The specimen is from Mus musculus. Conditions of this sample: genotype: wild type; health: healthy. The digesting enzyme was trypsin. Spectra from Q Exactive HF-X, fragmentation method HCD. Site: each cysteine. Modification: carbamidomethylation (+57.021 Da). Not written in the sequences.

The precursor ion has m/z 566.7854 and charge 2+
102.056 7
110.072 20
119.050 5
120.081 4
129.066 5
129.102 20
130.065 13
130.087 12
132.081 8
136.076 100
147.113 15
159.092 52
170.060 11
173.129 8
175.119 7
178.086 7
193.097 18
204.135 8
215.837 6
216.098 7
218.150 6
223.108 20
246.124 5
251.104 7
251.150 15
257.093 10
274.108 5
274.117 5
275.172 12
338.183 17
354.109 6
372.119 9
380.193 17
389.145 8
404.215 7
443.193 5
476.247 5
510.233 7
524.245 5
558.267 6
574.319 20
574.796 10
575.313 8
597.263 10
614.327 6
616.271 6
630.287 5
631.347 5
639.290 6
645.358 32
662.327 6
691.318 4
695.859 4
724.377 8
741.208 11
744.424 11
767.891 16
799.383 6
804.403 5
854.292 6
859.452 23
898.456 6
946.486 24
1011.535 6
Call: WSDVAGLEGAK
How sure: very high, 99%
Close rivals: none
PTMs: none
Error: +0.2 ppm
Backbone bonds with an ion: 10 of 10
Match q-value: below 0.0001
From protein: Vacuolar protein sorting-associated protein 4B (Vps4b, P46467)
Location: 133-143
Organism: Mus musculus
Precursor neutral mass: 1131.556 Da
Order not fixed by the main ion series: none
Explained peaks: 102.06: Imm-E | 129.10: y1-18 | 130.09: y1-17 | 147.11: y1 | 159.09: Imm-W | 218.15: y2 | 246.12: a2 | 274.12: b2 | 275.17: y3 | 389.15: b3 | 404.22: y4 | 558.27: prec-17(2+) | 574.32: y6 | 616.27: b6 | 645.36: y7 | 744.42: y8 | 859.45: y9 | 946.49: y10